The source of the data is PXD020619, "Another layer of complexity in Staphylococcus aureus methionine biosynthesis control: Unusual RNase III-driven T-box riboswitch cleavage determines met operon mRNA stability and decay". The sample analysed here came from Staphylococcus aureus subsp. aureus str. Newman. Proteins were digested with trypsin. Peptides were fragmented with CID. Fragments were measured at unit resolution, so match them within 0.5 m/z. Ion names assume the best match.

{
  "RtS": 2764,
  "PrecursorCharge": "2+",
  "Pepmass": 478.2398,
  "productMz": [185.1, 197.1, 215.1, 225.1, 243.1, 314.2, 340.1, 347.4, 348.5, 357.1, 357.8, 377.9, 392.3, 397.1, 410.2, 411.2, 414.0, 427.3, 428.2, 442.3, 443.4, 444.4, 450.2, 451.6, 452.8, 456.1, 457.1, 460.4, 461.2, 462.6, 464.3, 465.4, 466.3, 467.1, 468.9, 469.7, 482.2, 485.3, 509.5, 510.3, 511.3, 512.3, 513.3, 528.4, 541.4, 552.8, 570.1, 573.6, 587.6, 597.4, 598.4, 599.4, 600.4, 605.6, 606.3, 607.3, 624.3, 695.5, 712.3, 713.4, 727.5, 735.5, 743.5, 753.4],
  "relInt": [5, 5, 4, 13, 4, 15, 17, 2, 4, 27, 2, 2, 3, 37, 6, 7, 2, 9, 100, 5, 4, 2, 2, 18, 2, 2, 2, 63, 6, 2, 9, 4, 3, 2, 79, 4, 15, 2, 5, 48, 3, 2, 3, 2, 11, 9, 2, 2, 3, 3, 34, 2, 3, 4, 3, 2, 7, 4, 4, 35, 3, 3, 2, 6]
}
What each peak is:
- 185.1: y1
- 215.1: a2
- 225.1: b2-H2O
- 243.1: b2
- 314.2: y2
- 340.1: b3-H2O
- 357.1: y6^2
- 397.1: b4-H2O
- 410.2: y3-H2O
- 411.2: y3-NH3
- 428.2: y3
- 468.9: parent-H2O^2
- 510.3: b5-H2O
- 511.3: b5-H2O+i
- 528.4: b5
- 541.4: y4
- 598.4: y5
- 599.4: y5+i
- 624.3: b6-H2O
- 713.4: y6
- 753.4: b7-H2O
Sequence: ELDGLNER[+10.0083] - near certain
Molecular formula: C32[13C]6H64N8[15N]4O16
Precursor error: +0.5 ppm
Cleavages seen: 6 of 7
Protein match: Adenylosuccinate synthetase (purA, P65884)
Position in protein: 82-89
Organism: Staphylococcus aureus
Neutral mass: 954.465 Da